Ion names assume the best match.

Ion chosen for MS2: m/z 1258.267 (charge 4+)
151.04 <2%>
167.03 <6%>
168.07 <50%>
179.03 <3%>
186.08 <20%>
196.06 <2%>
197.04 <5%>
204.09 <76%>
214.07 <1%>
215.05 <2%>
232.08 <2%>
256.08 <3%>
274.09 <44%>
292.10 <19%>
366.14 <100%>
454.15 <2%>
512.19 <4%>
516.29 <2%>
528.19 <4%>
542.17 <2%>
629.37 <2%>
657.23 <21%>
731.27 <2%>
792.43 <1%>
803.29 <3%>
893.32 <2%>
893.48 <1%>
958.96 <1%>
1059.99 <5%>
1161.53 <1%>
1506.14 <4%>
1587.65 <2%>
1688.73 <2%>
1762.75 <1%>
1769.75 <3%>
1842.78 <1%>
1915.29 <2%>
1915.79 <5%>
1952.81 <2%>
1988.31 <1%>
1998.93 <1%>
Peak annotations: 168.07 oxonium HexNAc-2H2O, 186.08 oxonium HexNAc-H2O, 204.09 oxonium HexNAc, 274.09 oxonium NeuAc-H2O, 292.10 oxonium NeuAc, 366.14 oxonium HexHexNAc, 512.19 oxonium HexHexNAcFuc, 516.29 y4, 528.19 oxonium Hex2HexNAc, 629.37 y5, 657.23 oxonium HexHexNAcNeuAc, 792.43 y6, 893.48 y7, 1059.99 Y1^2, 1161.53 Y2^2
First choice: QDQC[+57.0215]IYNTTYLNVQR, glycosylated (about 3114 Da of glycan, composition uncertain), 90%
Precursor neutral mass: 5029.039 Da

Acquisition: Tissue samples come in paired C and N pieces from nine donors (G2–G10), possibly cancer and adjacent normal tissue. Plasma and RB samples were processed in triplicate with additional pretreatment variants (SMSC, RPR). Experimental condition: material: plasma. Proteolysis: trypsin. The spectra were recorded with HCD fragmentation.